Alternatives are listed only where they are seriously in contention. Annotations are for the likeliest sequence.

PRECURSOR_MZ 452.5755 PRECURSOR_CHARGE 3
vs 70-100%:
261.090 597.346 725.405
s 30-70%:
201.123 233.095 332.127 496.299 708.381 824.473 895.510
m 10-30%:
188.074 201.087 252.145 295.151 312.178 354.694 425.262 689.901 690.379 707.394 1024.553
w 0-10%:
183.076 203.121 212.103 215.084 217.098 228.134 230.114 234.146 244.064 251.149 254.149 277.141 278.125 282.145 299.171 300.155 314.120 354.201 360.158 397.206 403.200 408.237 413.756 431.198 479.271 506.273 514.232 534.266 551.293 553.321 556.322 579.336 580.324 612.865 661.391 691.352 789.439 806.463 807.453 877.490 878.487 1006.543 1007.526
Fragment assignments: 312.178 y2 +HR, 425.262 y3 +L, 496.299 y4 +A, 597.346 y5 +T, 725.405 y6 +Q, 824.473 y7 +V, 895.510 y8 +A, 1024.553 y9 +E, 201.123 b2 +TV, 295.151 y2-NH3, 408.237 y3-NH3, 479.271 y4-NH3, 579.336 y5-H2O, 580.324 y5-NH3, 707.394 y6-H2O, 708.381 y6-NH3, 354.201 y6-H2O++, 354.694 y6-NH3++, 806.463 y7-H2O, 807.453 y7-NH3, 878.487 y8-NH3, 1006.543 y9-H2O, 1007.526 y9-NH3, 514.232 b5-H2O, 183.076 internal-EA-H2O, 201.087 internal-EA, 212.103 internal-QT-H2O, 228.134 internal-VQ, 230.114 internal-QT, 233.095 internal-ME-CO, 251.149 internal-LH, 261.090 internal-ME, 282.145 internal-EAV-H2O, 299.171 internal-AVQ, 300.155 internal-EAV, 332.127 internal-MEA, 360.158 internal-VME, 431.198 internal-VMEA
Proposed peptide: TVMEAVQTALHR (99%)
Mods: none
Mass error: +1.4 ppm
Intensity explained: 83%
Cleavages seen: 9 of 11
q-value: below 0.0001
Protein match: Dynein heavy chain (LMXM_23_1310, E9AWF1)
Protein positions: 3433-3444
Species: Leishmania mexicana
Neutral mass: 1354.705 Da
Residues whose order the peaks leave open: T1-V2, H11-R12

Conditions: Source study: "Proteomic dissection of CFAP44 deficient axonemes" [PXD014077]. Sampled organism(s): Leishmania mexicana MHOM/GT/2001/U1103. Proteolysis was carried out with trypsin. MS2 spectra: HCD, acquired on Q Exactive.